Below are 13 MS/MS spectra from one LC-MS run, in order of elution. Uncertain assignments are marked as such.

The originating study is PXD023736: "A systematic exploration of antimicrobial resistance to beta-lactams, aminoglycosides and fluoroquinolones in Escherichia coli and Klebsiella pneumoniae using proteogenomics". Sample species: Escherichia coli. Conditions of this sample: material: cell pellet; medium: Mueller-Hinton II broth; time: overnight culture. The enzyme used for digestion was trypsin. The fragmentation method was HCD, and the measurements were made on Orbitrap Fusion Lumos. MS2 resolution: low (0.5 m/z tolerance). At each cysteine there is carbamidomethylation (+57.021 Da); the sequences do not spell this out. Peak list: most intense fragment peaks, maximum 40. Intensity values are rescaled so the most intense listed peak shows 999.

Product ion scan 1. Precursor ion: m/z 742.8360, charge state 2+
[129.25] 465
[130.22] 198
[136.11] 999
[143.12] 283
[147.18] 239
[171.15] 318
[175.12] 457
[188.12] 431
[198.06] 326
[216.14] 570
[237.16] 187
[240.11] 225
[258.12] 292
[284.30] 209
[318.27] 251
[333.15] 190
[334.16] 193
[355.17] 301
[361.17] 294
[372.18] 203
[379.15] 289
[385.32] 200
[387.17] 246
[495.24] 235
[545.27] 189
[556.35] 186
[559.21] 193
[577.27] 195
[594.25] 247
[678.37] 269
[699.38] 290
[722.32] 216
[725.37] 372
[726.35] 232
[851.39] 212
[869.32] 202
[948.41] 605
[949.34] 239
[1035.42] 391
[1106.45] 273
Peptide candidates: {"NTYASPEQW[Trp->Kynurenin]QEK": 0.90}
Matched peaks: 136.11 = imm Y; 147.18 = y1; 188.12 = a2; 198.06 = b2-H2O; 216.14 = b2; 258.12 = y2-H2O; 361.17 = b3-H2O; 379.15 = b3; 387.17 = y3-NH3; 577.27 = y4-NH3; 594.25 = y4; 722.32 = y5; 851.39 = y6; 948.41 = y7; 949.34 = y7+i; 1035.42 = y8; 1106.45 = y9

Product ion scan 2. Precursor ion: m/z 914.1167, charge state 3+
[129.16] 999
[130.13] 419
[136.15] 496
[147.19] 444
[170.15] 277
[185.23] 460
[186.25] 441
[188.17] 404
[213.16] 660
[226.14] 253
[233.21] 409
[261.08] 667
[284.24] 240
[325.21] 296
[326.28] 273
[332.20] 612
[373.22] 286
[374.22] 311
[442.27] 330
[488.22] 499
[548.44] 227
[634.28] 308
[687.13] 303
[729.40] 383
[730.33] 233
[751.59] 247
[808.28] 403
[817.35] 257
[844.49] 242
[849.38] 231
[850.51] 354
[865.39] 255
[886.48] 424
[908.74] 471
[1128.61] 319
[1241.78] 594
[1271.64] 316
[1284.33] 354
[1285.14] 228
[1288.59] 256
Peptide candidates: {"MEAAGKPTDKPNLVCGPVQICW[Trp->Kynurenin]HK": 0.40}
Matched peaks: 129.16 = y1-H2O; 147.19 = y1; 233.21 = a2; 261.08 = b2; 284.24 = y2; 332.20 = b3; 374.22 = y5^2; 634.28 = y4; 729.40 = y5-H2O; 808.28 = y13^2; 1128.61 = y9; 1271.64 = y10-NH3; 1288.59 = y10

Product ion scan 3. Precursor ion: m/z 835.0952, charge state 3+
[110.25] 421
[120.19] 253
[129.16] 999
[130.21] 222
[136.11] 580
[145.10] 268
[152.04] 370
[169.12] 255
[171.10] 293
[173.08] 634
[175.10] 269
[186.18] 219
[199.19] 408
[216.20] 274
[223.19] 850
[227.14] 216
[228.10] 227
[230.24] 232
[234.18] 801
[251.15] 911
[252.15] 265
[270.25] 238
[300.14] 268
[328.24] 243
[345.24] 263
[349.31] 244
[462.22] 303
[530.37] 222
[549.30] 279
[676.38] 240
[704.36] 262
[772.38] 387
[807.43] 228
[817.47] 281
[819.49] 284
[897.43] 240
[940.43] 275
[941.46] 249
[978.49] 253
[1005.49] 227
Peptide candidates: no peptide assigned

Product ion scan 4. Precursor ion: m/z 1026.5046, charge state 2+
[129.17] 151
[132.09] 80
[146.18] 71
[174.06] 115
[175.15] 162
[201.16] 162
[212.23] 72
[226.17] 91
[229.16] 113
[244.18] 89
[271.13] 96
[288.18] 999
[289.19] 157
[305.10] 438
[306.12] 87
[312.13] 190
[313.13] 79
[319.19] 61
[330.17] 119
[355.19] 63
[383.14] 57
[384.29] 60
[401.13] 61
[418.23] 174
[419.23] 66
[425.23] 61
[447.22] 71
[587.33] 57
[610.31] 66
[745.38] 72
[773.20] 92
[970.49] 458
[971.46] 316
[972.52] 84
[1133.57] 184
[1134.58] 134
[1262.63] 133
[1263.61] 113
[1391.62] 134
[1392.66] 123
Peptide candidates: {"NW[Trp->Kynurenin]IDKEEYPQSAAIDLR": 0.90}
Matched peaks: 175.15 = y1; 271.13 = y2-NH3; 288.18 = y2; 305.10 = b2; 401.13 = b3-NH3; 418.23 = b3; 419.23 = b3+i; 587.33 = y5; 745.38 = y7; 773.20 = b6-NH3; 970.49 = y9; 971.46 = y9+i; 1133.57 = y10; 1134.58 = y10+i; 1262.63 = y11; 1263.61 = y11+i; 1391.62 = y12; 1392.66 = y12+i

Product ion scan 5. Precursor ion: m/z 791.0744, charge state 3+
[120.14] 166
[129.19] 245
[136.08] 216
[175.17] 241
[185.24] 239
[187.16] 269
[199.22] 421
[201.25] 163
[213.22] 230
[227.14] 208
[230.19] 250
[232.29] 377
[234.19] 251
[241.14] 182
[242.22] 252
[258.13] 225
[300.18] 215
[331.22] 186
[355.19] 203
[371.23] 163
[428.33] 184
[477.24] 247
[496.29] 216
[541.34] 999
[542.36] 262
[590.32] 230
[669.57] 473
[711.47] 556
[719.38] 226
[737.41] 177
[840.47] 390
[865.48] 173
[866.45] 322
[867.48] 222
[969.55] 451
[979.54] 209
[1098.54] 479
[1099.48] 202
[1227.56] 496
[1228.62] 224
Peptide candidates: no reliable match

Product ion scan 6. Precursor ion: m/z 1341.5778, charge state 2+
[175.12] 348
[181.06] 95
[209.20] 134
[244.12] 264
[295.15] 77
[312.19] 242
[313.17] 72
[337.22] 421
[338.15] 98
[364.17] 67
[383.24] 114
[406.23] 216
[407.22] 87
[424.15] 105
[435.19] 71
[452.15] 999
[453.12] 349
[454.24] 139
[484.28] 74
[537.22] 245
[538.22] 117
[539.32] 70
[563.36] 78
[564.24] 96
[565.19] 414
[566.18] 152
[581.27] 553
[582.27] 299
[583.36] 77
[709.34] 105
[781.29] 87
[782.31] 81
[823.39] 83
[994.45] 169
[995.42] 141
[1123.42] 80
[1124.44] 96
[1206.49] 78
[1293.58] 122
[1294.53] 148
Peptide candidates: {"Q[Deamidated]PQDIDTMFTFSM[Oxidation]EGNNQPTAHR": 0.50, "QPQ[Deamidated]DIDTMFTFSM[Oxidation]EGNNQPTAHR": 0.35}
Matched peaks under the best match: 175.12 = y1; 209.20 = b2-H2O; 295.15 = y2-NH3; 312.19 = y2; 337.22 = b3-H2O; 383.24 = y3; 452.15 = b4-H2O; 453.12 = b4-H2O+i; 484.28 = y4; 563.36 = y5-H2O; 564.24 = y5-NH3; 565.19 = b5-H2O; 581.27 = y5; 709.34 = y6; 781.29 = b7-H2O; 823.39 = y7; 994.45 = y9; 1123.42 = y10

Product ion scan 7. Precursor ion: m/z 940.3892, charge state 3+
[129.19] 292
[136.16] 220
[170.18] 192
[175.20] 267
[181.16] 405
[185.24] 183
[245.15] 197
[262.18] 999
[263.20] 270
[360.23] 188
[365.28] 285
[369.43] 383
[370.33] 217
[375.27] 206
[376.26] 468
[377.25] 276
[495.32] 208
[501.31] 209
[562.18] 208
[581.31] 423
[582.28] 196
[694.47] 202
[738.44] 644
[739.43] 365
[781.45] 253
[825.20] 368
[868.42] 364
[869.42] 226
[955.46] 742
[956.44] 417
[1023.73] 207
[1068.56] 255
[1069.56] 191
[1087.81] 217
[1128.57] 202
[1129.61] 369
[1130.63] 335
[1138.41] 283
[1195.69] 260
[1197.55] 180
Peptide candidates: {"LADNDSDGSPM[Oxidation]DSDGEELSSSISEW[Trp->Kynurenin]R": 0.40}
Matched peaks: 175.20 = y1; 185.24 = b2; 365.28 = y2; 501.31 = a5; 581.31 = y4; 582.28 = y4+i; 694.47 = y5; 738.44 = b15-H2O^2; 781.45 = y6; 868.42 = y7; 869.42 = y7+i; 955.46 = y8; 956.44 = y8+i; 1068.56 = y9; 1069.56 = y9+i; 1197.55 = y10

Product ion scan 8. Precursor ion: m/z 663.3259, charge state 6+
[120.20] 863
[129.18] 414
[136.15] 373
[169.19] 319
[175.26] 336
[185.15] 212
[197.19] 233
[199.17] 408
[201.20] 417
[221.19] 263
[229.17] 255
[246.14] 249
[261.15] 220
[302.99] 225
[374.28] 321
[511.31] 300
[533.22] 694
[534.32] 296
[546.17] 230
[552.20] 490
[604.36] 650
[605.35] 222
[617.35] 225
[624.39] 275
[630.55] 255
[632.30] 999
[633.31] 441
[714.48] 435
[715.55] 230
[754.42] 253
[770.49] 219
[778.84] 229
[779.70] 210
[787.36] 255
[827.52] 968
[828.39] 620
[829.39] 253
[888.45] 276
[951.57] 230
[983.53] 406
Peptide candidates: {"DRFN[Deamidated]VPVSDADIEKLPYITFPEGSEEHTYLHAQR": 0.30, "DRFNVPVSDADIEKLPYITFPEGSEEHTYLHAQR isolated at M+1": 0.25, "DR[Deamidated]FNVPVSDADIEKLPYITFPEGSEEHTYLHAQR": 0.15}
Matched peaks under the best match: 120.20 = imm F; 136.15 = imm Y; 175.26 = y1; 374.28 = y3; 511.31 = y4; 624.39 = y5; 714.48 = y12^2; 778.84 = y13^2; 787.36 = y6; 827.52 = y14^2; 888.45 = y7 or a8; 951.57 = y16^2

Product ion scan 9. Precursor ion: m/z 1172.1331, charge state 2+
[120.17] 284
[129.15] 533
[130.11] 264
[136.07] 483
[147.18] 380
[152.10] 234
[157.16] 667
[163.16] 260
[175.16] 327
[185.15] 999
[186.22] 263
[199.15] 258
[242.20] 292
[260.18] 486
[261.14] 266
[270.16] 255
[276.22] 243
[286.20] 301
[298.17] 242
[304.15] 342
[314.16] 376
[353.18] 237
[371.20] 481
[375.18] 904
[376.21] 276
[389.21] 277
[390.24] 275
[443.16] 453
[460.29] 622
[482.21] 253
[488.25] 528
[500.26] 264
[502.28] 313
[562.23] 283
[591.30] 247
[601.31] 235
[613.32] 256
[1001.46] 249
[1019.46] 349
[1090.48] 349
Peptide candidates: {"ALW[Trp->Kynurenin]LLAGSASRLPEAGEDLELK": 0.40}
Matched peaks: 129.15 = y1-H2O; 147.18 = y1; 157.16 = a2; 185.15 = b2; 242.20 = y2-H2O; 260.18 = y2; 371.20 = y3-H2O; 375.18 = b3; 376.21 = b3+i; 389.21 = y3; 460.29 = a4; 488.25 = b4; 502.28 = y4; 601.31 = b5

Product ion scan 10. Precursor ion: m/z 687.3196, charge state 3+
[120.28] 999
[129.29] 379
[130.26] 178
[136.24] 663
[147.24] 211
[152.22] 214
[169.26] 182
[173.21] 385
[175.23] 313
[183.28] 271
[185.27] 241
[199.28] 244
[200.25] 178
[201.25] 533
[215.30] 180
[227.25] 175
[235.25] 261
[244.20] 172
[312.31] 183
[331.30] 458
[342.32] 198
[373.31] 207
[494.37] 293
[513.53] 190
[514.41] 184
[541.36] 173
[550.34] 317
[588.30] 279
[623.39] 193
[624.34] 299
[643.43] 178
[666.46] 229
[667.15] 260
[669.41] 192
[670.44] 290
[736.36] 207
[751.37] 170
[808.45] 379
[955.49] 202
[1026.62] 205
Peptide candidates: {"AEENEEVVFSW[Trp->Kynurenin]IEYPSK": 0.35}
Matched peaks: 120.28 = imm F; 129.29 = y1-H2O; 136.24 = imm Y; 147.24 = y1; 173.21 = a2; 201.25 = b2; 312.31 = y5^2 or b3-H2O; 331.30 = y3; 494.37 = y4; 623.39 = y5; 736.36 = y6; 808.45 = y13^2

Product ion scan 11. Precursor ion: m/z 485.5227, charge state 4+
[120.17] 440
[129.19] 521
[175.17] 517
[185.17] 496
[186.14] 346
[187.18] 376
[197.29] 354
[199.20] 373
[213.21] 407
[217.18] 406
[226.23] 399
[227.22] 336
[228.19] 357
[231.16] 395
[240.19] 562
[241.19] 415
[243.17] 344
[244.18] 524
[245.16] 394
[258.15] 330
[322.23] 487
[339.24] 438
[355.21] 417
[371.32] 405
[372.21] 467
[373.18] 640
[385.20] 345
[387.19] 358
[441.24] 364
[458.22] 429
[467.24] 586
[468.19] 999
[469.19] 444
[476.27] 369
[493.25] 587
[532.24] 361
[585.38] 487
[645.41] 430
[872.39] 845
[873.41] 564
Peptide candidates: {"LAHPIIPFITETIW[Trp->Kynurenin]QR": 0.85}
Matched peaks: 120.17 = imm F; 175.17 = y1; 185.17 = b2; 322.23 = b3; 493.25 = y3; 645.41 = b6

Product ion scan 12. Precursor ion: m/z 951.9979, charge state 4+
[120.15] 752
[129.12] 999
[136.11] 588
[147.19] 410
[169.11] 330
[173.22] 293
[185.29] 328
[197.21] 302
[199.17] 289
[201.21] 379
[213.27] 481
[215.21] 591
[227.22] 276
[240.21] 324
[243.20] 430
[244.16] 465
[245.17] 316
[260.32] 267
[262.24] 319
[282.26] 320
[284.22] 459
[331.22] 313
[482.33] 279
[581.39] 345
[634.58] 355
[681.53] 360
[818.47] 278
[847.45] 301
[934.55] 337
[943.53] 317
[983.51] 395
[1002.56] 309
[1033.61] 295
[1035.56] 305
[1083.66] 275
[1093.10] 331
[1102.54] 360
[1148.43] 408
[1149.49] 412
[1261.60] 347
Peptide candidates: {"ELEKLENSLGGIKDM[Oxidation]GGLPDALFVIDADHEHIAIK isolated at M+1": 0.70, "ELEKLEN[Deamidated]SLGGIKDM[Oxidation]GGLPDALFVIDADHEHIAIK": 0.10}
Matched peaks under the best match: 120.15 = imm F; 129.12 = y1-H2O; 147.19 = y1; 215.21 = a2; 243.20 = b2; 260.32 = y2; 331.22 = y3; 482.33 = b4-H2O; 581.39 = y5; 634.58 = b18^3; 847.45 = y7; 943.53 = b8; 1033.61 = y9; 1083.66 = b21-H2O^2; 1102.54 = y31^3; 1148.43 = y10; 1149.49 = b22^2; 1261.60 = y11

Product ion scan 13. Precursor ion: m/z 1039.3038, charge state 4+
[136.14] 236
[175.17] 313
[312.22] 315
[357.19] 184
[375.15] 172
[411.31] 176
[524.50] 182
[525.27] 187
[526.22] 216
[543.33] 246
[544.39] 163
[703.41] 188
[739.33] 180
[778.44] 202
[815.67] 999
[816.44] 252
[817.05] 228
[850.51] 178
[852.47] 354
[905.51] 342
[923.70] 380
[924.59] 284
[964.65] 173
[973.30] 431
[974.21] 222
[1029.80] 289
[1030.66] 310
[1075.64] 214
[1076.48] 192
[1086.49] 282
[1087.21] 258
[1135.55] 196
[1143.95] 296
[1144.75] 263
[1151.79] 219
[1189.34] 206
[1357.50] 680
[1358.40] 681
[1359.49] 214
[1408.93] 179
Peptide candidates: {"IPTLVDNVLTCITPGSSVDILVTDHGIAVNPARPELAER isolated at M+1": 0.50, "IPTLVDNVLTCITPGSSVDILVTDHGIAVN[Deamidated]PARPELAER": 0.20}
Matched peaks under the best match: 175.17 = y1; 312.22 = b3; 357.19 = y3-H2O; 375.15 = y3; 524.50 = b5; 815.67 = y15^2; 852.47 = b8; 905.51 = y26^3; 923.70 = y17^2; 973.30 = y18^2; 1029.80 = y19^2; 1086.49 = y20^2; 1143.95 = y21^2; 1357.50 = y26^2